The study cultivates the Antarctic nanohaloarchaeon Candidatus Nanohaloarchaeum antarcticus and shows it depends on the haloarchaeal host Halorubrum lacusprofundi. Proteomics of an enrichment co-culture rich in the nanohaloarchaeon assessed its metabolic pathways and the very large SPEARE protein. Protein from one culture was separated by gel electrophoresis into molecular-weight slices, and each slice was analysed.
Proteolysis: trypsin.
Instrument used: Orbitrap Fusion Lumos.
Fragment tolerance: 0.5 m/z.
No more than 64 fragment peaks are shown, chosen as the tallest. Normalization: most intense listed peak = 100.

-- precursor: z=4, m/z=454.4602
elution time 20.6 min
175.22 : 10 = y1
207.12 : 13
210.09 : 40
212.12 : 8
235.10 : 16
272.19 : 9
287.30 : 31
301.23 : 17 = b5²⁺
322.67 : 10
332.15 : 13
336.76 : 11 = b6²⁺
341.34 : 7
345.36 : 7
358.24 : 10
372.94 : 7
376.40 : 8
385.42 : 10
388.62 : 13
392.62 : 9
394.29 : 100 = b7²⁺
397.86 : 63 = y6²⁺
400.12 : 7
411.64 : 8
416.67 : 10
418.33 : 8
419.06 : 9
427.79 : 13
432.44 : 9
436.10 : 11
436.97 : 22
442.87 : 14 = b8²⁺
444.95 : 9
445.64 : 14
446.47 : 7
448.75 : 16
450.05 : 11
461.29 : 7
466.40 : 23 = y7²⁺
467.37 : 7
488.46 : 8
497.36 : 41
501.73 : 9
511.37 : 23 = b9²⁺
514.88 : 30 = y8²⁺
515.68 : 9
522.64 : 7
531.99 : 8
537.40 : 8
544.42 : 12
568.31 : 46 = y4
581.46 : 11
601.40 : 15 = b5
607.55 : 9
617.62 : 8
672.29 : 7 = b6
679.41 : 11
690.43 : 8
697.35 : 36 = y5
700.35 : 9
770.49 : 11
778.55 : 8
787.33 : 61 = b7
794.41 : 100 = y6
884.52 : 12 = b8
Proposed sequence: SYRGHADPHPETYER
Est. probability: 99%
PTMs: none
Mass error: -0.8 ppm
Bond coverage: 8 of 14
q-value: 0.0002